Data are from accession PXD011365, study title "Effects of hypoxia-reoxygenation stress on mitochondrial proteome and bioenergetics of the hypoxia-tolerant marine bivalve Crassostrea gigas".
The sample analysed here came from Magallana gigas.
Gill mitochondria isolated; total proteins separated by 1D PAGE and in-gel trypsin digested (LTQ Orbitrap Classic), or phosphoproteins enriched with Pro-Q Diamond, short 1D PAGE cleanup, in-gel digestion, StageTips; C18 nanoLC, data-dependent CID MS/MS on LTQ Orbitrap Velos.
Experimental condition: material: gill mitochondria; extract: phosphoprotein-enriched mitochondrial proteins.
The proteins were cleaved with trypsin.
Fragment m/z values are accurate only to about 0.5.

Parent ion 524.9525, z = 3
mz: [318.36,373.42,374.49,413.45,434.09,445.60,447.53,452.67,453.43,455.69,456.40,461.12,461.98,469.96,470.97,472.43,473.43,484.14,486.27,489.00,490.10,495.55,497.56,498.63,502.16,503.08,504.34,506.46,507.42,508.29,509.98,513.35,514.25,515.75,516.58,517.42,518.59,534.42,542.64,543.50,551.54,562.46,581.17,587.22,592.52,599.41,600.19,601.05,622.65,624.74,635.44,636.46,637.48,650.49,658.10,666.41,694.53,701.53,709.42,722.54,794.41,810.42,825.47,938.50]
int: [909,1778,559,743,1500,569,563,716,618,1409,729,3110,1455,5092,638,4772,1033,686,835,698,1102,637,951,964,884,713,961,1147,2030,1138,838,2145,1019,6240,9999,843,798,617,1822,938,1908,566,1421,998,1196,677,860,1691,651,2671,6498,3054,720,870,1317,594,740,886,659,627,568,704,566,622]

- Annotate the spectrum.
  318.36  y5²⁺
373.42  y3
374.49  y3 M+1
413.45  b8²⁺
469.96  b9²⁺
472.43  y4
473.43  y4 M+1
551.54  b10²⁺
601.05  b11²⁺
635.44  y5
636.46  y5 M+1
650.49  b12²⁺
825.47  b8
938.50  b9

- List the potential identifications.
    KANGPDQNLYVVVR (confidence 95%)